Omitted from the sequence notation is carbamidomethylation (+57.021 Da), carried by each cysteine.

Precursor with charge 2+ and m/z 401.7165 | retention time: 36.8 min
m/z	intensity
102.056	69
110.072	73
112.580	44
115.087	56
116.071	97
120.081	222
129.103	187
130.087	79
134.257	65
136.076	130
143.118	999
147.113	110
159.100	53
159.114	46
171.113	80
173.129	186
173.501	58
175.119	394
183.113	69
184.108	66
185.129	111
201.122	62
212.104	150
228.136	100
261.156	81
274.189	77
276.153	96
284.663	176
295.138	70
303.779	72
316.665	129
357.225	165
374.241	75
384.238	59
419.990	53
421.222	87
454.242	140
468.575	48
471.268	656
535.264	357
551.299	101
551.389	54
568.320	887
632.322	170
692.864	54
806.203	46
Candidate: GLPNM[+15.9949]VR
Match confidence: 0.99
Modified residues: oxidation on M5 | Formula: C33H59N11O10S | Backbone bonds with an ion: 5 of 6 | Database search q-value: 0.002 | Taxon: Drosophila melanogaster
Labelled peaks:
| m/z | ion |
|---|---|
| 143.118 | a2 |
| 171.113 | b2 |
| 175.119 | y1 |
| 274.189 | y2 |
| 284.663 | y5-CH4SO²⁺ |
| 316.665 | y5²⁺ |
| 357.225 | y3-CH4SO |
| 421.222 | y3 |
| 471.268 | y4-CH4SO |
| 535.264 | y4 |
| 568.320 | y5-CH4SO |
| 632.322 | y5 |

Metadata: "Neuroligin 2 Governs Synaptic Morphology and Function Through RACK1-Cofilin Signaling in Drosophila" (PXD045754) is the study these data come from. The sample was obtained from Drosophila melanogaster. Sample details: extract: affinity pull-down. The proteins were cleaved with trypsin. Run on Q Exactive, fragmented with HCD.